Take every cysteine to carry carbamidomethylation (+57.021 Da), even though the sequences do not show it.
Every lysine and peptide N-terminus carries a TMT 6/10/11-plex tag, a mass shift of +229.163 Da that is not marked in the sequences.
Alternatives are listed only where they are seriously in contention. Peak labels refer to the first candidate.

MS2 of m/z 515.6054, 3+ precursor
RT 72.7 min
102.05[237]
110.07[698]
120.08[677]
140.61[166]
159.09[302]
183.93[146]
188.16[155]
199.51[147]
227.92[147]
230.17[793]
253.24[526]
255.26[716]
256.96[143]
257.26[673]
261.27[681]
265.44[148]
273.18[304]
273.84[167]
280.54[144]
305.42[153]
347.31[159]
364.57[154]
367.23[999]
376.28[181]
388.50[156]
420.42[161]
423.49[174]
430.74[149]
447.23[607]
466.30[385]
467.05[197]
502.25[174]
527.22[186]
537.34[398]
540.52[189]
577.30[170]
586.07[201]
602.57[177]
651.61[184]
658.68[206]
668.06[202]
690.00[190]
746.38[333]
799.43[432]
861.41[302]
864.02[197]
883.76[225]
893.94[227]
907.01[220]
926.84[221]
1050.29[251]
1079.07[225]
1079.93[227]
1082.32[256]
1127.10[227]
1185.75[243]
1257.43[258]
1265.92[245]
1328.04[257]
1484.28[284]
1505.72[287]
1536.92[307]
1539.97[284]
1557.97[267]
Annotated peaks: imm. E at 102.05, imm. H at 110.07, imm. F at 120.08, intact tag at 230.17, b1 at 367.23, y4 at 447.23, b2 at 466.30, b3 at 537.34, y7 at 746.38, b5 at 799.43, y8 at 861.41
Proposed peptides:
1) HVAFDAEVSANR - 99%
Modified residues: only the fixed ones | Monoisotopic mass: 1543.7946 Da | Mass error: -0.1 ppm | Explained intensity: 32% | Source protein: Spectrin beta (MGAL_10B013997, A0A8B6ERW8) | Protein positions: 962-973 | Taxon: Mytilus galloprovincialis | Residues the ladder does not order: A6-V8, S9-R12

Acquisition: Organism: Mytilus galloprovincialis. The sample: run type: fraction series; material: gills; mixed conditions: control, solvent control (acetone) and TDCPP 10 µg/L at 7 and 28 days; extract: high pH reversed-phase peptide fraction; fraction: fraction 3. Proteolysis: trypsin. Note that the instrument was LTQ Orbitrap Elite.